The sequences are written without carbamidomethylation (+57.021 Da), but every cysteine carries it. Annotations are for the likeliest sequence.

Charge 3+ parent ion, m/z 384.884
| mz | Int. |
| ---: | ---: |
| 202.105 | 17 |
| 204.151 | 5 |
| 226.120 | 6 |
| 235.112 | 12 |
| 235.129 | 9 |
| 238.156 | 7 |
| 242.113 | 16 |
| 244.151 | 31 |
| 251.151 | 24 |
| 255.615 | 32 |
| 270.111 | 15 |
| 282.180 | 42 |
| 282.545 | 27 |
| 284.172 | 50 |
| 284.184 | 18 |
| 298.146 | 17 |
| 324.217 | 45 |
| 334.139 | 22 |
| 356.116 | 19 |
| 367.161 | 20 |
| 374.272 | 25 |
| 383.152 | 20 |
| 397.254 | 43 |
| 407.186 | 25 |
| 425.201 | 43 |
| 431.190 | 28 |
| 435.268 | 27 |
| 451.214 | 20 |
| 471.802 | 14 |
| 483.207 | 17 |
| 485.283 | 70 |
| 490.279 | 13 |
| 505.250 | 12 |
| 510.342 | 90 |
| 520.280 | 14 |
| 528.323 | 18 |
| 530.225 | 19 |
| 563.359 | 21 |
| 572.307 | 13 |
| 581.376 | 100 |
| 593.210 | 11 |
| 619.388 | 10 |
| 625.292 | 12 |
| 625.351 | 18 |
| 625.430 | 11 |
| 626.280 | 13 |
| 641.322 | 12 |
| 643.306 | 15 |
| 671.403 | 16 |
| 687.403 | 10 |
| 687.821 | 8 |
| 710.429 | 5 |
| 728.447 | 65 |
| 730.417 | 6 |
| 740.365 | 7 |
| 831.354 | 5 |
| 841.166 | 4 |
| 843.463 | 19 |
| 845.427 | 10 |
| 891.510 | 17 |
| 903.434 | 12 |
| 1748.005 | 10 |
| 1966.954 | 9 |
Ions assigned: [(284.172, "y2"), (397.254, "y3"), (510.342, "y4"), (581.376, "y5"), (728.447, "y6"), (843.463, "y7"), (520.280, "y9^2+"), (425.201, "b4"), (643.306, "b6"), (407.186, "b4-H2O"), (625.292, "b6-H2O"), (626.280, "b6-NH3"), (282.180, "a3"), (334.139, "internal-DFA"), (435.268, "internal-ALIH")]
Sequence: LN[Ammonia-loss]VDFALIHK - more likely than not
Neutral mass: 1151.630 Da

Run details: The biological source of the sample is Mus musculus. Conditions of this sample: treatment: proximity-dependent biotinylation of Lima1 interactors; extract: anti-biotin antibody enrichment of biotinylated peptides. Cleaved with trypsin. Acquisition instrument: timsTOF Pro. Processing: isotope clusters collapsed and converted to charge 1; other peaks left as measured.